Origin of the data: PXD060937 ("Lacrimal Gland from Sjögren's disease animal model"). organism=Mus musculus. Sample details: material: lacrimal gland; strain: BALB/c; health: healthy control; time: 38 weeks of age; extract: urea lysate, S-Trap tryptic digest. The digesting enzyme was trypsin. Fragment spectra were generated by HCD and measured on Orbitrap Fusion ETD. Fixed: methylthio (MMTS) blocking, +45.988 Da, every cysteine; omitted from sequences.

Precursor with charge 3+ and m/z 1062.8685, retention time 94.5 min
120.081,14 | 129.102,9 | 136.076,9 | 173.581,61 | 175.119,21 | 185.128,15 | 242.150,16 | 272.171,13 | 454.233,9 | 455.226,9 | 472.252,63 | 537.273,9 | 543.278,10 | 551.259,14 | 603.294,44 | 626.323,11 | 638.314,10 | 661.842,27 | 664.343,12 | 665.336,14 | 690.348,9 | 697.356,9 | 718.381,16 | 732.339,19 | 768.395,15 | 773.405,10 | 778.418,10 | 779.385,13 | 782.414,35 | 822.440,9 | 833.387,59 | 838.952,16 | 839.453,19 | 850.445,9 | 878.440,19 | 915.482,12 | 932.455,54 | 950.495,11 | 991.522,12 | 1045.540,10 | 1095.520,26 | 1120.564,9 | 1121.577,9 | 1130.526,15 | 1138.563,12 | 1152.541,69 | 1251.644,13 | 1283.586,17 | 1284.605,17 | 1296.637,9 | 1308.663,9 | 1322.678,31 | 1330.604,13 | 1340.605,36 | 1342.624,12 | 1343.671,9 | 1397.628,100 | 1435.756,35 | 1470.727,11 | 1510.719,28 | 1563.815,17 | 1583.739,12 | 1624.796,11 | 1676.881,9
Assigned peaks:
| m/z | ion |
|---|---|
| 175.119 | y1 +R |
| 472.252 | y4 +PAE |
| 603.294 | y5 +M |
| 732.339 | y6 +E |
| 833.387 | y7 +T |
| 932.455 | y8 +V |
| 1095.520 | y9 +Y |
| 1152.541 | y10 +G |
| 1283.586 | y11 +M |
| 1340.605 | y12 +G |
| 1397.628 | y13 +G |
| 1510.719 | y14 +L |
| 185.128 | b2 +LA |
| 543.278 | b6 |
| 1251.644 | b13 |
| 626.323 | b13^2 |
| 1322.678 | b14 +A |
| 661.842 | b14^2 |
| 1435.756 | b15 +I |
| 718.381 | b15^2 |
| 1563.815 | b16 +Q |
| 782.414 | b16^2 |
| 1676.881 | b17 +I |
| 838.952 | b17^2 |
| 455.226 | y4-17 |
| 454.233 | b5-18 |
| 697.356 | b8-18 |
| 768.395 | b9-18 |
| 773.405 | b16-18^2 |
| 915.482 | b19-17^2 |
| 242.150 | int IQ |
| 136.076 | Imm-Y |
| 839.453 | b17^2 isotope |
Peptide: LAASEAATAISHQAIQILGGMGYVTEMPAER
Conf.: 0.99
Theoretical neutral mass: 3185.5849 Da
Error: -0.4 ppm
Cleavages seen: 18 of 30
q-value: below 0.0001
Organism: Mus musculus
Measured neutral mass: 3185.584 Da